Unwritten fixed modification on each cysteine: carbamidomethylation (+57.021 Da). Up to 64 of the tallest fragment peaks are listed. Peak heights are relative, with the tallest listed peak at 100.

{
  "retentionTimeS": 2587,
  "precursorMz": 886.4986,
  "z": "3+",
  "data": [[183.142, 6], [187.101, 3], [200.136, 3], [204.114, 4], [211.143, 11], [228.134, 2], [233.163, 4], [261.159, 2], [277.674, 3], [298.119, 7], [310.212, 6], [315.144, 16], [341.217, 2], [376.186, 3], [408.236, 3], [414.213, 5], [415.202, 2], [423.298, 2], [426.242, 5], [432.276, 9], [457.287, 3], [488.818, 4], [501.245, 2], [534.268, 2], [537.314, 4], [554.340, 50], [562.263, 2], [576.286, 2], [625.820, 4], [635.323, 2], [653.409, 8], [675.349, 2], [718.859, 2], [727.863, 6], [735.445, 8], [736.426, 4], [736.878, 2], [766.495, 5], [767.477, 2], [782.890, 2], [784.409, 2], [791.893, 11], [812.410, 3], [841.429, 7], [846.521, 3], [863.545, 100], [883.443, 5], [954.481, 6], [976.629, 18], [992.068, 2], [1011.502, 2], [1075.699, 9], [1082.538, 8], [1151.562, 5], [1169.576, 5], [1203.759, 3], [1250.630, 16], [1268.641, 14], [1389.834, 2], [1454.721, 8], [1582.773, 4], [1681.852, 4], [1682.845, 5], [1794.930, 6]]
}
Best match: FLDWLHAAGASVWQVLPLVPPGRK 99%
Calculated mass: 2656.4642 Da | Error: +3.7 ppm | Cleavages seen: 19 of 23 | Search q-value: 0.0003 | Protein: 4-alpha-glucanotransferase (GSMUA_78630.1, A0A804I688) | Location: 116-139 | Stretches of unproven order: F1-L2, P21-K24
Explained peaks:
- 457.287: y4
- 554.340: y5
- 277.674: y5(2+)
- 653.409: y6
- 766.495: y7
- 863.545: y8
- 432.276: y8(2+)
- 976.629: y9
- 488.818: y9(2+)
- 1075.699: y10
- 1203.759: y11
- 1389.834: y12
- 992.068: y19(2+)
- 261.159: b2
- 376.186: b3
- 562.263: b4
- 675.349: b5
- 812.410: b6
- 883.443: b7
- 954.481: b8
- 1011.502: b9
- 1082.538: b10
- 1169.576: b11
- 1268.641: b12
- 1454.721: b13
- 727.863: b13(2+)
- 1582.773: b14
- 791.893: b14(2+)
- 1681.852: b15
- 841.429: b15(2+)
- 1794.930: b16
- 537.314: y5-NH3
- 846.521: y8-NH3
- 1151.562: b11-H2O
- 576.286: b11-H2O(2+)
- 1250.630: b12-H2O
- 625.820: b12-H2O(2+)
- 718.859: b13-H2O(2+)
- 782.890: b14-H2O(2+)
- 233.163: a2
- 534.268: a4
- 784.409: a6
- 211.143: LP internal
- 228.134: QV internal
- 310.212: VLP internal
- 315.144: WQ internal
- 341.217: QVL internal
- 408.236: PPGR internal
- 414.213: VWQ internal
- 423.298: VLPL internal
- 501.245: SVWQ internal
- 1682.845: b15 M+1

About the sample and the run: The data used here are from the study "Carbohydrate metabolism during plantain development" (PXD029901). Organism of origin: Musa AAB Group. Lyophilized fruit pulp; phenol extraction with ammonium acetate precipitation; 20 µg protein trypsin digested, C18 spin column cleanup; Ultimate 3000 UPLC with Q Exactive Orbitrap; label-free quantification in Progenesis with Mascot search. Proteolytic enzyme: trypsin. Mass spectrometer: Q Exactive.